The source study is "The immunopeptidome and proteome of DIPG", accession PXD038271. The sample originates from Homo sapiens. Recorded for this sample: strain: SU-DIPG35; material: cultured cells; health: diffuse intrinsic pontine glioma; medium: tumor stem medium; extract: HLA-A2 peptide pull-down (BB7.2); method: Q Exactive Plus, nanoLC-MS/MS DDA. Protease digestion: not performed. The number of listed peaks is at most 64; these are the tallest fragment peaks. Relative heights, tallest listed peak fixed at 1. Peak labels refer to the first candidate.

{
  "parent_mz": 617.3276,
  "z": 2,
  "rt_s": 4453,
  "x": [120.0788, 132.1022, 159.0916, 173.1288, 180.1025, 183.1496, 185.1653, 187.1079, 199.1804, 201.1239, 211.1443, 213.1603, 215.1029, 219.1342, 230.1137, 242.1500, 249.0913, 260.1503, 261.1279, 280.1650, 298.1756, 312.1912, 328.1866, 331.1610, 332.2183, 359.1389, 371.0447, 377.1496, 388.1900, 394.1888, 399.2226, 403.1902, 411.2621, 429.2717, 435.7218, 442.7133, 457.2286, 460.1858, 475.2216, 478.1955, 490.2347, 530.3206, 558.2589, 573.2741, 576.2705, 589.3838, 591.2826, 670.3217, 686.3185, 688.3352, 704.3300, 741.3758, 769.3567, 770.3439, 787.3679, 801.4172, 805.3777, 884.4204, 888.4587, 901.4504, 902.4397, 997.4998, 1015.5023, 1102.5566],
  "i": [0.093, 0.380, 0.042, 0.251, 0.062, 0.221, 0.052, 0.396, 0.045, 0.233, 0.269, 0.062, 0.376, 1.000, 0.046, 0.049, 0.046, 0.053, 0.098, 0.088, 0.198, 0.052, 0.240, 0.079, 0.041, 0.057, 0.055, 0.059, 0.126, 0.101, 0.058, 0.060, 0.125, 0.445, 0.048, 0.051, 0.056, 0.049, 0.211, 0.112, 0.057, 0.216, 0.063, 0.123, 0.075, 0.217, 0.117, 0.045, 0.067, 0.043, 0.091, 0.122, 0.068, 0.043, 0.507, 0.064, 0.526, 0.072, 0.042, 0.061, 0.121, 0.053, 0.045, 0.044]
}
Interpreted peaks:
ion	m/z
y1	132.1022
y2	219.1342
y3	332.2183
y4	429.2717
y5	530.3206
b3	328.1866
b4	475.2216
b5	576.2705
b6	704.3300
b7	805.3777
b10	1102.5566
y4-H2O	411.2621
y8-H2O	888.4587
b5-H2O	558.2589
b6-H2O	686.3185
b7-CH4SO	741.3758
b7-H2O	787.3679
b8-H2O	884.4204
b9-H2O	997.4998
a2	201.1239
int(PL-CO)	183.1496
int(IV-CO)	185.1653
int(PL)	211.1443
int(IV)	213.1603
int(TQ)	230.1137
int(M(ox)T)	249.0913
int(PLS-H2O)	280.1650
int(PLS)	298.1756
int(TPL)	312.1912
int(TQT)	331.1610
int(M(ox)TQ-H2O)	359.1389
int(M(ox)TQ)	377.1496
int(TPLS)	399.2226
int(M(ox)TQT)	478.1955
Top hit: DIVM(ox)TQTPLSL
Certainty: 98%
Mods: oxidation on M4 | Formula: C53H92N12O19S | Precursor error: +6.8 ppm | Explained intensity: 66% | Cleavages seen: 8 of 10 | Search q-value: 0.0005